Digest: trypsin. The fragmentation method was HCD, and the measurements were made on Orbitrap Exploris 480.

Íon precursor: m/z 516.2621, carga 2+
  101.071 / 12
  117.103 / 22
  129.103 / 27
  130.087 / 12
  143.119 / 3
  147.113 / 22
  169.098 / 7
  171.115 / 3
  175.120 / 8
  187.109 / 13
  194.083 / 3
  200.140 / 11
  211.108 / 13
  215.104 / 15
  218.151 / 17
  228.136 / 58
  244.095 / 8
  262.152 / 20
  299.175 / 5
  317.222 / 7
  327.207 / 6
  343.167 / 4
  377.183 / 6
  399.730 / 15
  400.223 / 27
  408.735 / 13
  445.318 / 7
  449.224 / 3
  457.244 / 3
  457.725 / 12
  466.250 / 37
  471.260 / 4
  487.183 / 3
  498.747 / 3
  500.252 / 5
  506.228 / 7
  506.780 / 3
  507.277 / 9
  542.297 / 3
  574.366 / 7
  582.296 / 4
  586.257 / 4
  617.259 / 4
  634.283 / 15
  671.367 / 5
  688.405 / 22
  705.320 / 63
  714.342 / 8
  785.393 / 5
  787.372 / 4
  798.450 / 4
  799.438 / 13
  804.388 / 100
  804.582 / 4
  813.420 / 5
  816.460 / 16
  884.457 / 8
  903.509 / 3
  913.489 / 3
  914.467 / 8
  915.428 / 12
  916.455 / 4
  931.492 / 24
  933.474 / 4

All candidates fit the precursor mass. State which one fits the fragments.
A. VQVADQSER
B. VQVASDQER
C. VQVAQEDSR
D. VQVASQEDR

Answer: C

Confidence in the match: confident, 99%
Explained peaks: y7 = 804.388, y6 = 705.320, b2 = 228.136, y2 = 262.152, y5 = 634.283, b2-NH3 = 211.108, imm. Q = 101.071, y8-NH3 = 915.428, y8-H2O^2+ = 457.725, a2 = 200.140, y1 = 175.120, y4 = 506.228, b3 = 327.207, y3 = 377.183, int QVA = 299.175, y5-NH3 = 617.259, int VA-CO = 143.119, int VA = 171.115